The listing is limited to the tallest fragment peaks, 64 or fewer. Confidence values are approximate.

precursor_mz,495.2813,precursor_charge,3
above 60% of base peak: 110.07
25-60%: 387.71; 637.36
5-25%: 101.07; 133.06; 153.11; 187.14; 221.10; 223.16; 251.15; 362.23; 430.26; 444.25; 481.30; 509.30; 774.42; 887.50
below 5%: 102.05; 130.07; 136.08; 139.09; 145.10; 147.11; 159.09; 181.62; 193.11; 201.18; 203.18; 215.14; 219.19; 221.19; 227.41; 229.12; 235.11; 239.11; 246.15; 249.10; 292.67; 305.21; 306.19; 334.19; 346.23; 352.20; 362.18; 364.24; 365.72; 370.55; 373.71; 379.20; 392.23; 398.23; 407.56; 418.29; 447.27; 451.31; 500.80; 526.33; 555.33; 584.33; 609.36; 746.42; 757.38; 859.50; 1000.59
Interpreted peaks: y1 +K(+304.21) = 451.31, b1 +(+304.21)-G = 362.23, b2 +F = 509.30, b3 +Q = 637.36, b4 +H = 774.42, b4^2+ = 387.71, b4-NH3 = 757.38, b4-NH3^2+ = 379.20, a2 = 481.30, a3 = 609.36, a4 = 746.42, immonium Q = 101.07, immonium H = 110.07, cleaved tag = 305.21
Likeliest peptide: (+304.21)-GFQHC(+57.02)VK(+304.21) [0.90]
Mods: an iTRAQ 8-plex tag on the N-terminus, carbamidomethylation on C5 and an iTRAQ 8-plex tag on K7; Bonds covered: 5 of 6

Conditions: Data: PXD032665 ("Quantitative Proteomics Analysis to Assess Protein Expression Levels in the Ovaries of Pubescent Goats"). The biological source of the sample is Capra hircus. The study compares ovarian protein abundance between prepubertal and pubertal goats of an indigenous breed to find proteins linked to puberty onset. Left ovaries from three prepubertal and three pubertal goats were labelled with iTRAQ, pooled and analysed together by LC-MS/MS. Sample conditions: strain: Anhui white goat; material: ovary; itraq mix: prepubertal and pubertal ovaries. Digested with trypsin. The peptides were measured on Q Exactive HF.